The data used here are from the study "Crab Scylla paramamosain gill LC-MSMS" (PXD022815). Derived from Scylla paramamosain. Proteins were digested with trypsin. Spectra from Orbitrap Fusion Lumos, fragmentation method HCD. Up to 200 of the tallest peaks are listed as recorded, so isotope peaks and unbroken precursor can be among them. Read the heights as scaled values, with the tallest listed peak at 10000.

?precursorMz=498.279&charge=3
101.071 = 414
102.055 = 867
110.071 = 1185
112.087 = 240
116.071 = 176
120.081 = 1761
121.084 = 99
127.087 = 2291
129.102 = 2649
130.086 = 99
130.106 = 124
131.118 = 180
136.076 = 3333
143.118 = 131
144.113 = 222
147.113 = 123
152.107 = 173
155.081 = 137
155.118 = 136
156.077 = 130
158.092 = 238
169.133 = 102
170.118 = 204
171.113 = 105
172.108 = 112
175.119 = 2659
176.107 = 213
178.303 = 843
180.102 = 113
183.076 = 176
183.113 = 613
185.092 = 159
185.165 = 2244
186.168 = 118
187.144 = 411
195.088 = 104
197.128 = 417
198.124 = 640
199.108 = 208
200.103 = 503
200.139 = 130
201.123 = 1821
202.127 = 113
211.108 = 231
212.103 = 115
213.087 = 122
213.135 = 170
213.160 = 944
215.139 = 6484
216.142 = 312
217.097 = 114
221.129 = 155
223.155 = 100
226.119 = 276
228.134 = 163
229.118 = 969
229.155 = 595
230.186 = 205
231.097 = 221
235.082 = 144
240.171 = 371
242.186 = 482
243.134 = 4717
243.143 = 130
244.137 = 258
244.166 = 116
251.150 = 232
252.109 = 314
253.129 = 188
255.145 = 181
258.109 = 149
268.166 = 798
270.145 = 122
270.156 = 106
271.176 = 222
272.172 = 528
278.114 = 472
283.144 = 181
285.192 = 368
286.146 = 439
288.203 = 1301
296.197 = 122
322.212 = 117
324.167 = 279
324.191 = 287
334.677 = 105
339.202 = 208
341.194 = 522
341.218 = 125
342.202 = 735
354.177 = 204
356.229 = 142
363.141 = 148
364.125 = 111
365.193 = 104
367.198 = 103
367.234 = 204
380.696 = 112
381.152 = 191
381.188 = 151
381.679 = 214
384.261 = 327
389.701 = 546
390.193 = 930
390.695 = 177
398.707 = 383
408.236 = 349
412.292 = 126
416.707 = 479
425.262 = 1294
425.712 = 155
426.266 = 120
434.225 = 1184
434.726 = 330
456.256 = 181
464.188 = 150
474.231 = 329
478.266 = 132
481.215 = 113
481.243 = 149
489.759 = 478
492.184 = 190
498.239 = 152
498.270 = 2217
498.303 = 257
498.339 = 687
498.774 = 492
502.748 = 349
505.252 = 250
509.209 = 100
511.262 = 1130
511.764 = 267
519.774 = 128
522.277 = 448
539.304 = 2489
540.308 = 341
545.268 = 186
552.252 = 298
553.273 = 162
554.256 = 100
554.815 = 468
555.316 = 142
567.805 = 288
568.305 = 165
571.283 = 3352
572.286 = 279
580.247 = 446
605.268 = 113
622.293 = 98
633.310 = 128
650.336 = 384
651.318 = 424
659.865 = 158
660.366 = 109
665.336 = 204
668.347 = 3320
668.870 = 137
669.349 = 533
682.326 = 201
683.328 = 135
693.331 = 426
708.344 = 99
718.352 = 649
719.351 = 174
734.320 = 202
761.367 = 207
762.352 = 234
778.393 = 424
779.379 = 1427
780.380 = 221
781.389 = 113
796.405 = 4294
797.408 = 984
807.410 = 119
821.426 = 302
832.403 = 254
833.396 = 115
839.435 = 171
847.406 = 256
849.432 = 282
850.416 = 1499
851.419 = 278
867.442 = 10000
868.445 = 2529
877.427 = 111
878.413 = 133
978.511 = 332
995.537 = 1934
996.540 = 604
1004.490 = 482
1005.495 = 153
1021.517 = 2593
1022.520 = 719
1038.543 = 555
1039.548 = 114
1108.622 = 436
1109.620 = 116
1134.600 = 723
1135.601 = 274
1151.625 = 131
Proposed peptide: LEVLK[Carbamyl]AQENHIR
Assignment confidence: 0.85
Elemental formula: C64H109N21O20
Share of listed intensity explained: 62%
Cleavages seen: 10 of 11
Protein match: Uncharacterized protein (O3P69_015884, A0AAW0T7W8)
Residues: 81-92
Species: Scylla paramamosain
Peak assignments: 867.44 y7+, 215.14 a2+, 243.13 b2+, 796.41 y6+, 668.35 y5+, 175.12 y1+, 1021.52 y8-NH3+, 868.45 y7+ isotope, 539.30 y4+, 185.17 internal VL-CO, 201.12 internal EV-CO, 850.42 y7-NH3+, 779.38 y6-NH3+, 288.20 y2+, 425.26 y3+, 110.07 imm(H), 434.23 y7++, 511.26 y8-NH3++, 797.41 y6+ isotope, 229.12 internal EV, 213.16 internal VL, 390.19 y6-NH3++, 102.06 imm(E), 342.20 b3+, 1134.60 y9-NH3+, 1022.52 y8-NH3+ isotope, 1038.54 y8+, 389.70 y6-H2O++, 669.35 y5+ isotope, 200.10 internal AQ, 522.28 y4-NH3+, 651.32 y5-NH3+, 778.39 y6-H2O+, 101.07 imm(Q), 650.34 y5-H2O+, 398.71 y6++, 285.19 internal LK[Carbamyl], 408.24 y3-NH3+, 540.31 y4+ isotope, 434.73 y7++ isotope, 384.26 internal VLK[Carbamyl], 252.11 internal NH, 216.14 a2+ isotope, 567.81 y9-NH3++, 324.19 b3-H2O+, 849.43 y7-H2O+, 851.42 y7-NH3+ isotope, 1135.60 y9-NH3+ isotope, 511.76 y8-NH3++ isotope, 244.14 b2+ isotope, 112.09 imm(R-NH3), 158.09 y1-NH3+, 251.15 internal HI, 211.11 internal EV-H2O, 271.18 y2-NH3+, 780.38 y6-NH3+ isotope, 381.15 internal ENH, 390.70 y6-NH3++ isotope, 213.14 y3++, 568.31 y9-NH3++ isotope, 659.87 b11++, 425.71 y7-NH3++, 258.11 internal QE, 363.14 internal ENH-H2O, 356.23 internal LK[Carbamyl]A, 1151.63 y9+, 243.14 internal K[Carbamyl]A, 519.77 y8++, 426.27 y3+ isotope, 186.17 internal VL-CO isotope, 1039.55 y8+ isotope, 781.39 y6-NH3+ 2nd isotope, 202.13 internal EV-CO isotope, 172.11 internal AQ-CO, 660.37 b11++ isotope, 270.16 y4++, 334.68 y5++, 365.19 internal NHI, 223.16 internal HI-CO, 509.21 internal QENH